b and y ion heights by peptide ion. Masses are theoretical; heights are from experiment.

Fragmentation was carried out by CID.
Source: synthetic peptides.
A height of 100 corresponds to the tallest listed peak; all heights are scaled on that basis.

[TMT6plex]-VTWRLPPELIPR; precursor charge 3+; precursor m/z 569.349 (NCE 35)
175.119 3 y1
272.172 11 y2
329.239 11 b1
362.721 15 y6 2+
385.256 3 y3
386.737 100 b4 2+
411.248 34 y7 2+
430.286 14 b2
443.279 18 b5 2+
491.805 6 b6 2+
498.340 46 y4
540.332 5 b7 2+
545.840 2 y9 2+
604.853 88 b8 2+
616.366 11 b3
627.382 7 y5
638.880 7 y10 2+
661.395 93 b9 2+
689.404 30 y11 2+
717.937 79 b10 2+
724.435 37 y6
766.464 9 b11 2+
772.467 2 b4
821.488 82 y7
885.551 3 b5
934.572 21 y8
1208.699 1 b8
1321.783 4 b9

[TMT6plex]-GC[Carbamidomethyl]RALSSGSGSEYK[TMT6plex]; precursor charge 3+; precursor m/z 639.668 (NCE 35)
287.192 2 b1
302.165 11 b3 2+
337.684 20 b4 2+
376.276 41 y1
394.226 2 b5 2+
437.742 5 b6 2+
447.222 9 b2
481.258 9 b7 2+
509.769 11 b8 2+
539.339 100 y2
553.285 20 b9 2+
581.795 16 b10 2+
603.323 11 b3
622.322 11 y10 2+
625.311 36 b11 2+
657.841 7 y11 2+
668.382 23 y3
674.361 5 b4
689.833 86 b12 2+
735.891 5 y12 2+
755.414 18 y4
771.364 25 b13 2+
787.445 7 b5
812.435 30 y5
874.477 7 b6
899.467 9 y6
956.489 16 y7
961.509 2 b7
1018.530 5 b8
1043.521 7 y8
1130.553 7 y9
1314.674 2 y11
1378.658 2 b12

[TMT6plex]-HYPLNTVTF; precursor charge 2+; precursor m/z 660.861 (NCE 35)
267.134 20 y2
366.202 4 y3
367.229 7 b1
370.718 4 b4 2+
427.740 18 b5 2+
467.250 4 y4
478.264 47 b6 2+
527.798 71 b7 2+
530.292 33 b2
578.322 100 b8 2+
627.345 4 b3
740.429 15 b4
791.430 15 y7
854.472 11 b5
954.493 5 y8
955.520 13 b6
1054.588 38 b7

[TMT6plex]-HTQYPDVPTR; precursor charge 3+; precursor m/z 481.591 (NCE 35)
175.119 3 y1
184.118 1 b1 2+
234.642 7 b2 2+
276.167 6 y2
298.671 55 b3 2+
342.687 95 y6 2+
367.229 11 b1
373.219 23 y3
380.203 49 b4 2+
424.219 24 y7 2+
428.729 2 b5 2+
468.277 11 b2
486.243 6 b6 2+
535.777 4 b7 2+
538.772 4 y9 2+
584.303 2 b8 2+
587.315 18 y5
596.335 43 b3
634.827 1 b9 2+
684.367 100 y6
759.399 39 b4
847.431 15 y7

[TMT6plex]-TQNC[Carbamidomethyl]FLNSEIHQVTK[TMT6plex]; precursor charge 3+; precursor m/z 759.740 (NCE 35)
331.218 5 b1
352.729 1 y4 2+
376.276 25 y1
421.258 37 y5 2+
459.276 6 b2
477.323 92 y2
542.322 1 y7 2+
573.319 5 b3
576.392 98 y3
585.838 7 y8 2+
642.859 6 y9 2+
699.401 3 y10 2+
704.450 89 y4
733.350 13 b4
787.385 53 b11 2+
841.509 50 y5
851.414 100 b12 2+
852.951 66 y12 2+
880.418 22 b5
900.949 55 b13 2+
909.972 1 y13 2+
951.472 8 b14 2+
954.593 8 y6
993.503 20 b6
1083.636 3 y7
1107.545 10 b7
1170.668 2 y8
1194.578 3 b8
1284.711 2 y9
1323.620 25 b9
1436.704 27 b10

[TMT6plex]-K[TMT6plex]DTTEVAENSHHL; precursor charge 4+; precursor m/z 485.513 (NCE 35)
247.130 2 y4 2+
269.161 5 y2
294.218 1 b1 2+
302.819 1 y8 3+
304.151 6 y5 2+
351.731 8 b2 2+
368.672 4 y6 2+
402.255 7 b3 2+
404.191 15 y7 2+
406.220 6 y3
413.198 3 y11 3+
452.779 30 b4 2+
453.725 18 y8 2+
493.252 5 y4
517.300 77 b5 2+
518.246 44 y9 2+
557.630 4 b11 3+
566.834 100 b6 2+
568.770 5 y10 2+
602.353 81 b7 2+
603.316 54 b12 3+
607.295 24 y5
619.294 3 y11 2+
666.874 29 b8 2+
676.807 1 y12 2+
723.896 5 b9 2+
736.337 14 y6
767.412 2 b10 2+
807.374 10 y7
835.941 3 b11 2+
906.443 1 y8

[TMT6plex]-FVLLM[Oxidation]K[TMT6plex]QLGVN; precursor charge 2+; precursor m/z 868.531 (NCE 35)
377.239 13 b1
402.235 1 y4
476.307 22 b2
530.293 1 y5
574.339 1 y8 2+
589.391 25 b3
603.888 5 b6 2+
667.917 27 b7 2+
680.415 4 y10 2+
702.475 27 b4
724.459 38 b8 2+
752.970 38 b9 2+
802.504 100 b10 2+
849.511 12 b5
887.551 6 y6
1034.587 6 y7
1147.671 5 y8
1206.768 4 b6
1260.755 7 y9
1334.827 2 b7
1359.823 4 y10

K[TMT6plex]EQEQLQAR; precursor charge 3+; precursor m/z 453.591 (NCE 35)
175.119 11 y1
244.158 10 b2 2+
246.156 15 y2
308.187 25 b3 2+
372.708 43 b4 2+
374.215 51 y3
436.733 100 y7 2+
487.308 83 b2
493.279 59 b6 2+
501.254 9 y8 2+
557.309 24 b7 2+
592.827 14 b8 2+
615.366 48 b3
744.409 17 b4
872.458 2 y7

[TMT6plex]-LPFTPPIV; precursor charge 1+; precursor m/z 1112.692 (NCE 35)
328.223 1 y3
343.254 11 b1
425.276 32 y4
440.307 2 b2
526.324 5 y5
587.375 18 b3
688.423 100 b4
770.445 31 y7
995.613 21 b7